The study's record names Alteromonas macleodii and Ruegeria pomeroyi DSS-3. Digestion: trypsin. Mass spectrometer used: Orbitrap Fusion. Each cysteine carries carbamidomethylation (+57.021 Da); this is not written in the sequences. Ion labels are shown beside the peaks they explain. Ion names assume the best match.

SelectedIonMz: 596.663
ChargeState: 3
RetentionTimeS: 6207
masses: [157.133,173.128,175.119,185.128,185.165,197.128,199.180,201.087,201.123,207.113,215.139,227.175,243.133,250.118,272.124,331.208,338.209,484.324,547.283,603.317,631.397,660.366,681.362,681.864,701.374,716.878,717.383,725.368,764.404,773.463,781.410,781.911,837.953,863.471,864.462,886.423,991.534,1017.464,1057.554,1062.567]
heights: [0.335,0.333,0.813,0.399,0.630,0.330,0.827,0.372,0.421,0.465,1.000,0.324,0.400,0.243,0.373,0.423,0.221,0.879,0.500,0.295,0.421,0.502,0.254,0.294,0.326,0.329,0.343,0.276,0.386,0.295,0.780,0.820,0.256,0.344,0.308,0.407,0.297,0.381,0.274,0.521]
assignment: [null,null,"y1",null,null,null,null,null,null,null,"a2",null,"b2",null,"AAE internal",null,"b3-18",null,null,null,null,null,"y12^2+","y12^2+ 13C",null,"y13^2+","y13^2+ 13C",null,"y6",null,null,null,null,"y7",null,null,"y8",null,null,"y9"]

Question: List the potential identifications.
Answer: ELIAAEVAQVNKEFAR
Match probability: 90%

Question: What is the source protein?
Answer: AMP-binding enzyme (SPO1847, Q5LSC1, Ruegeria pomeroyi), residues 568 to 583.

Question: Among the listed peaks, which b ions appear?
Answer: b2.